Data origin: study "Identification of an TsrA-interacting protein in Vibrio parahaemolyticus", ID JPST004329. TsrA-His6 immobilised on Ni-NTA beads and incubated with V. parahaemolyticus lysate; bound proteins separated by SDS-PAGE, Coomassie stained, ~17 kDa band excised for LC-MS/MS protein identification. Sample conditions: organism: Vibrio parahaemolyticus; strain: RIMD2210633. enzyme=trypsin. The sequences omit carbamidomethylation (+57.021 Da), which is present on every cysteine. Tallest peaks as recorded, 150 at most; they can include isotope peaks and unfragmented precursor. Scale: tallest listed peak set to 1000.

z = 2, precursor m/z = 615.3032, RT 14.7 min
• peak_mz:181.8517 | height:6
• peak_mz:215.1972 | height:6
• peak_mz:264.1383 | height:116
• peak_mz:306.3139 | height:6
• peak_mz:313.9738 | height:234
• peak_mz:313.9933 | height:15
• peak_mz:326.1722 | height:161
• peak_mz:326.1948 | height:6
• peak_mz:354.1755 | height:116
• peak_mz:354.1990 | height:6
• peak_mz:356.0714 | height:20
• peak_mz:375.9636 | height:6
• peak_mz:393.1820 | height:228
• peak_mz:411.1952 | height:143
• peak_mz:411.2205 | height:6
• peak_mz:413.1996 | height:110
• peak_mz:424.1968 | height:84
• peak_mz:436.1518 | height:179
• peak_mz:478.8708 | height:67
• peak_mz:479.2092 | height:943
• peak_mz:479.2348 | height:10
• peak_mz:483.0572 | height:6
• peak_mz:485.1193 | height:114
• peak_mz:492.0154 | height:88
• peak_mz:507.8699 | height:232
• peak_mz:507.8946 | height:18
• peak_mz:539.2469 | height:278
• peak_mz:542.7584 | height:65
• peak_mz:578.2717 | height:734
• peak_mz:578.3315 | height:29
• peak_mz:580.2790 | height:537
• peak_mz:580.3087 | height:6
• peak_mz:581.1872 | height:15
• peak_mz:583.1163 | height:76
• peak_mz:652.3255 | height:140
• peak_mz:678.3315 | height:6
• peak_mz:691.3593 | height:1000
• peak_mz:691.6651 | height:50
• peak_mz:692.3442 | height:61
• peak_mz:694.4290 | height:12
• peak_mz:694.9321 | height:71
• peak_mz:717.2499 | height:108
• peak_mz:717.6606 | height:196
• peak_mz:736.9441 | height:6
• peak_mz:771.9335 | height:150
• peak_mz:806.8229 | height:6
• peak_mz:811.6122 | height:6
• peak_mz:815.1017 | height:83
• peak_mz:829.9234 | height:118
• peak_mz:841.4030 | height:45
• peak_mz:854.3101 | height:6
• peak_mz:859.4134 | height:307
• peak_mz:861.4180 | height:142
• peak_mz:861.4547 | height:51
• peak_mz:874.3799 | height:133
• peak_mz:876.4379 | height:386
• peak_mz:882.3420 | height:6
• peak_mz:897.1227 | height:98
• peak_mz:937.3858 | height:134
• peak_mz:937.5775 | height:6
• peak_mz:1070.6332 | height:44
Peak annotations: 479.21: y4+, 578.27: y5+, 691.36: y6+, 876.44: y8+, 411.20: b4+, 539.25: b5+, 652.33: b6+, 859.41: y8-NH3+, 393.18: b4-H2O+, 326.17: a3+
Match: [Gln->pyro-Glu]-QEIGQIVGCSR, 0.99
Formula: C50H84N16O18S | Calculated mass: 1228.5870 Da | Explained intensity: 54% | Backbone bonds with an ion: 5 of 10 | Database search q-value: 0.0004 | Residues the ladder does not order: Q1-I3, G8-R11